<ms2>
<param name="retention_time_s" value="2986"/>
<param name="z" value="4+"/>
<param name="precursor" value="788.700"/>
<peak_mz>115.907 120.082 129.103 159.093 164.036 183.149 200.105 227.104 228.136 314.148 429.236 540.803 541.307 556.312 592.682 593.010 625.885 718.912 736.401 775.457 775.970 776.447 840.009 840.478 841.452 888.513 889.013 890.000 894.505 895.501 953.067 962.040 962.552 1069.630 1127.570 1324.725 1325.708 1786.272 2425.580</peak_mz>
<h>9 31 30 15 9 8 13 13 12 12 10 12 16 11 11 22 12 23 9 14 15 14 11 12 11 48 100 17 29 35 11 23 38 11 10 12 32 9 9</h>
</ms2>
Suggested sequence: KIMAPYPLTTIFPELGEPLGEVLLRPTR
Reliability: 0.60
Observed mass: 3150.771 Da
Peak identities:
  625.89 y11(2+)
  718.91 y13(2+)
  775.46 y14(2+)
  888.51 y16(2+)
  592.68 y16(3+)
  962.04 y17(2+)
  541.31 b5
  120.08 F immonium
  889.01 y16(2+)+i

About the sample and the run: The biological source of the sample is Acididesulfobacillus acetoxydans. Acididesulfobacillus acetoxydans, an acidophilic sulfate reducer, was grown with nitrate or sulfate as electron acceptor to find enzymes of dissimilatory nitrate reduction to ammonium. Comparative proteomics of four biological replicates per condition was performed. The peptides result from digestion with trypsin. Acquisition: HCD on Orbitrap Exploris 480.